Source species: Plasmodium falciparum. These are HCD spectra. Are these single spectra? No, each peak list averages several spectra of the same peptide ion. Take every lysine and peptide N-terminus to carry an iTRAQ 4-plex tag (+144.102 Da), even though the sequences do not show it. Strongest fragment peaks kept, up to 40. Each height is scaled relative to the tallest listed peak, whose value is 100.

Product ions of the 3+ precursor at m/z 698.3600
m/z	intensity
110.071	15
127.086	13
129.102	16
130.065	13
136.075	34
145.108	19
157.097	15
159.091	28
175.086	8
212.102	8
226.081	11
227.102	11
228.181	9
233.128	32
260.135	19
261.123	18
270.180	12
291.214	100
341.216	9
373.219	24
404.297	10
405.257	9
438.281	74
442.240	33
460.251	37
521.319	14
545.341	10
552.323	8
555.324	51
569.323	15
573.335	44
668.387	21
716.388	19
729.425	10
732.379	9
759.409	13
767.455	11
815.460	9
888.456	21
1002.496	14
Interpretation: DLSLWENPYVFM[Oxidation]FK
Estimated probability: 50%
Other contenders: DLSLWENP[Oxidation]YVFMFK (prob. 45%)
Fragment assignments under the best match:
136.075	Y immonium
145.108	intact tag
159.091	W immonium
212.102	int(NP)
233.128	int(PY-CO)
260.135	b1
261.123	int(PY)
291.214	y1
373.219	b2
438.281	y2
442.240	b3-H2O
460.251	b3
521.319	y3-CH4SO
545.341	a4
555.324	b4-H2O
573.335	b4
668.387	y4-CH4SO
732.379	y4
759.409	b5
767.455	y5-CH4SO
888.456	b6
1002.496	b7